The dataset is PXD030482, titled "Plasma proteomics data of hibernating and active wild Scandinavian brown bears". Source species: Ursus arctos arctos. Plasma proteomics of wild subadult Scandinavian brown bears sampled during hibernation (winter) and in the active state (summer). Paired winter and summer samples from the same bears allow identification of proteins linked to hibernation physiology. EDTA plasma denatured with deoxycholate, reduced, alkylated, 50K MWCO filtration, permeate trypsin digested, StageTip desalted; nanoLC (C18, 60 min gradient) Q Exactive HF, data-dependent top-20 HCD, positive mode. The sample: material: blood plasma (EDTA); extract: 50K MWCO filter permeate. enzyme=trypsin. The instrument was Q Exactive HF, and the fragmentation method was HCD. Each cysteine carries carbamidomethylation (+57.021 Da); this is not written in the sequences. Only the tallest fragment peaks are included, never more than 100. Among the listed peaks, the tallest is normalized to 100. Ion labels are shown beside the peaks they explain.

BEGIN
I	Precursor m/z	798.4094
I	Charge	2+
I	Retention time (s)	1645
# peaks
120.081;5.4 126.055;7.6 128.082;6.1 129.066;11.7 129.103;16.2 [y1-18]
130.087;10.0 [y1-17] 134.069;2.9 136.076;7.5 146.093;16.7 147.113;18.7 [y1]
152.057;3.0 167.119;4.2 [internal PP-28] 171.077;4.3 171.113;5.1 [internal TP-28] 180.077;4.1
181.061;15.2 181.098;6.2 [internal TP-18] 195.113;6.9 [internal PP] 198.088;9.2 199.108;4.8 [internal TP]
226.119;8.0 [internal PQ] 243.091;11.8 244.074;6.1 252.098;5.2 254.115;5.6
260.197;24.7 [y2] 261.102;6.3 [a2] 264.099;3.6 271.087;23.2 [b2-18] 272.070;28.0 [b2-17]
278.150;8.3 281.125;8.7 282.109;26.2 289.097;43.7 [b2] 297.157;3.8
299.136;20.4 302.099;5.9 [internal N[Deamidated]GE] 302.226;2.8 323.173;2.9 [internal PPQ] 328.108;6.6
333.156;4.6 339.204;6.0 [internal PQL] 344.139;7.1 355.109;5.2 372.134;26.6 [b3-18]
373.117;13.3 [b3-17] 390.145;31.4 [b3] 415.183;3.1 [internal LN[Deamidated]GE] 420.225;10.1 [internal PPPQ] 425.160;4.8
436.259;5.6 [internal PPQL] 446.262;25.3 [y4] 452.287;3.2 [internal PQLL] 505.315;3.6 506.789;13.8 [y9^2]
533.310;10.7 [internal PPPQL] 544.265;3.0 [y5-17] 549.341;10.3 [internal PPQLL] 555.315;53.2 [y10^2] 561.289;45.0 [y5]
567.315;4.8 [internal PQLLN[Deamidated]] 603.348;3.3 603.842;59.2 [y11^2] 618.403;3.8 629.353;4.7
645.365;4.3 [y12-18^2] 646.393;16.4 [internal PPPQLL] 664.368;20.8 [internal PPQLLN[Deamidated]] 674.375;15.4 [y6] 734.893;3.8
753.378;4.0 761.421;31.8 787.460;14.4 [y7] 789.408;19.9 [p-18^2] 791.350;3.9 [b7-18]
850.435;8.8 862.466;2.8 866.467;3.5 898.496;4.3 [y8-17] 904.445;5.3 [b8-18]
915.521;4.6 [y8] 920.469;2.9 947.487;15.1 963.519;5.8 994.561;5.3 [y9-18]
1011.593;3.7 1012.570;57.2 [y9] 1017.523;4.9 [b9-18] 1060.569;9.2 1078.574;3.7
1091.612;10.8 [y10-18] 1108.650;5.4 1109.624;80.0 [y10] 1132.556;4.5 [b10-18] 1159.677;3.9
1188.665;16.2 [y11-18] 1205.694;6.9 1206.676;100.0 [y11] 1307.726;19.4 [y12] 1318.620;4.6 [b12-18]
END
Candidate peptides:
- QCTPPPQLLN[Deamidated]GEIK, 99%
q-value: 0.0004